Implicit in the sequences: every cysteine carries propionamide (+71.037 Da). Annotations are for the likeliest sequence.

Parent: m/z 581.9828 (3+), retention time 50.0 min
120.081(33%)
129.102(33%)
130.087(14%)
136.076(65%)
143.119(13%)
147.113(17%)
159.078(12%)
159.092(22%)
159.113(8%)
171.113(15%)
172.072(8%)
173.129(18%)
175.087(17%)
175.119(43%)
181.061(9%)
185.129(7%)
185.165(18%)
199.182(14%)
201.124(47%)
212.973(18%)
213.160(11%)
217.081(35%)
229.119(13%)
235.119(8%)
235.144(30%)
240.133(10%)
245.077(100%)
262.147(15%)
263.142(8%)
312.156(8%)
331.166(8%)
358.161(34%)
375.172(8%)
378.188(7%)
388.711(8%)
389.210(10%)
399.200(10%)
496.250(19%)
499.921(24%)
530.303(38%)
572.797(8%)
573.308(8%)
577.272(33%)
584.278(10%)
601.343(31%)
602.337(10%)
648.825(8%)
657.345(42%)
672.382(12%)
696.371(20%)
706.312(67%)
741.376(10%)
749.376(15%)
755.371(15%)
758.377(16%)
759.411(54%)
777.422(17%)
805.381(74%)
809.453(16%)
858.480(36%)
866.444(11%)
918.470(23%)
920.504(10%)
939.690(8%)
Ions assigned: y1 +R = 175.119, y5 = 530.303, y6 +A = 601.343, y7 +A = 672.382, y8 +S = 759.411, y9 +V = 858.480, b2 +VA = 171.113, b3-H2O = 240.133, b8-H2O = 755.371, a2 = 143.119
Candidate peptides:
1) VASVSQNSIVSAAGNIAR [highly likely, 90%]
Mods: none
Formula: C72H126N24O26
Calculated monoisotopic mass: 1742.9275 Da
Error: -0.5 ppm
Backbone bonds with an ion: 7 of 17
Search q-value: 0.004
From protein: Nuclear pore complex protein Nup155 (NUP155, A0A3Q1M9F3)
Location: 373-390
Probable second peptide in the scan: VYWDNGAQIISPHDK [z=3] - y1 = 147.113, y3 = 399.200, y4 = 496.250, y6 = 696.371, y7 = 809.453

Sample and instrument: The sample was prepared from Bos taurus. Sample conditions: strain: German Holstein; material: kidney cortex and medulla; medium: total mixed ration, 15% crude protein. Digested with trypsin. Run on Q Exactive HF.